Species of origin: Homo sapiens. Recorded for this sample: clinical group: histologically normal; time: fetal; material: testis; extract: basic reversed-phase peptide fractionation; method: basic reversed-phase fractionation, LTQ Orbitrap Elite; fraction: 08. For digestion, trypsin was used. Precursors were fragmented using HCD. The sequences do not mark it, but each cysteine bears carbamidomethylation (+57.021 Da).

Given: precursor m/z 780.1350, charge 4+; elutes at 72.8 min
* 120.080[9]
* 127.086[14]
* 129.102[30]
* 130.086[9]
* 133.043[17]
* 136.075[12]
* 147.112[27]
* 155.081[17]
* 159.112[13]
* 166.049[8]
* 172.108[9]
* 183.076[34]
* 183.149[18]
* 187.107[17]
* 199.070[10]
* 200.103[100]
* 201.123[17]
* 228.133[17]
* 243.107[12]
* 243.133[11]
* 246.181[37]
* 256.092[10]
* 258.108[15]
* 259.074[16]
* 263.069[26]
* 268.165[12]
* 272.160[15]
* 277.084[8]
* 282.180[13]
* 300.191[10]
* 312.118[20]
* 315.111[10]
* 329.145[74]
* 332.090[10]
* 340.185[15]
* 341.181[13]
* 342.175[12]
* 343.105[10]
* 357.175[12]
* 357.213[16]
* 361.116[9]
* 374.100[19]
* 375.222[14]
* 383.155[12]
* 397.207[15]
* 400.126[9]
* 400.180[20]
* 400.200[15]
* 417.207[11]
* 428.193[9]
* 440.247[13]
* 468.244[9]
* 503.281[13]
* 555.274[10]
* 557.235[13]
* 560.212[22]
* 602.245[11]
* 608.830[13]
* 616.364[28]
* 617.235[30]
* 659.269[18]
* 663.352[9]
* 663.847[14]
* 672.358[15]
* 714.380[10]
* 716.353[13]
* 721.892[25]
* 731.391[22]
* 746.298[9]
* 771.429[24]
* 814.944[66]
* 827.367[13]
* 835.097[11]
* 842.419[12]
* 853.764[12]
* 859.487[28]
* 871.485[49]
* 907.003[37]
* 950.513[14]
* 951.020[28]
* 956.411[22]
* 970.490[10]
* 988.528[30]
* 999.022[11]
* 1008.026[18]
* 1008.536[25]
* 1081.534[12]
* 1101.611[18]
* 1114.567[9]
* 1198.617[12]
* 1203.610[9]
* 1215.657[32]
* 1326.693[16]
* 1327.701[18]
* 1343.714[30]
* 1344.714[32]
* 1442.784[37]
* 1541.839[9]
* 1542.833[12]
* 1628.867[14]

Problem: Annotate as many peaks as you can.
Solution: int. GP-CO at 127.086, y(1)-H2O at 129.102, y(1)-NH3 at 130.086, C(cam) immonium at 133.043, y(1) at 147.112, int. GP at 155.081, int. SV-CO at 159.112, a(2) at 172.108, b(2)-NH3 at 183.076, int. SV at 187.107, b(2) at 200.103, int. LS at 201.123, int. VQ at 228.133, int. QN at 243.107, int. LE at 243.133, y(2) at 246.181, int. QE at 258.108, int. EM[+15.9949]-H2O at 259.074, int. M[+15.9949]D at 263.069, int. GPL at 268.165, int. SAL at 272.160, int. EM[+15.9949] at 277.084, int. LSV-H2O at 282.180, int. LSV at 300.191, b(3)-NH3 at 312.118, int. CGP at 315.111, b(3) at 329.145, int. PLE at 340.185, int. VQN at 342.175, int. EAC-H2O at 343.105, int. NLE at 357.175, y(3)-H2O at 357.213, int. EAC at 361.116, y(3) at 375.222, b(4)-NH3 at 383.155, int. GPLE at 397.207, b(4) at 400.180, int. CGPL at 428.193, y(4) at 503.281, b(5) at 560.212, int. PLEM[+15.9949]D at 602.245, y(5) at 616.364, b(6) at 617.235, y(11)-H2O²⁺ at 663.352, y(11)-NH3²⁺ at 663.847, y(11)²⁺ at 672.358, y(12)²⁺ at 721.892, y(6) at 731.391, y(13)²⁺ at 771.429, y(14)²⁺ at 814.944, b(8) at 827.367, y(7) at 859.487, y(15)²⁺ at 871.485, y(16)²⁺ at 907.003, y(17)²⁺ at 950.513, y(17)²⁺ 13C at 951.020, b(9) at 956.411, y(8) at 988.528, y(18)-H2O²⁺ at 999.022, y(18)²⁺ at 1008.026, y(18)²⁺ 13C at 1008.536, y(9) at 1101.611, y(10)-NH3 at 1198.617, y(10) at 1215.657, y(11)-NH3 at 1326.693, y(11)-NH3 13C at 1327.701, y(11) at 1343.714, y(11) 13C at 1344.714, y(12) at 1442.784, y(13) at 1541.839, y(13) 13C at 1542.833, y(14) at 1628.867

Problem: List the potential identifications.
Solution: AQEACGPLEM[+15.9949]DSALSVVQNLEKDLQEVK
Certainty: 0.99

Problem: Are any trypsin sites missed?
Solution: missed=1; after K22.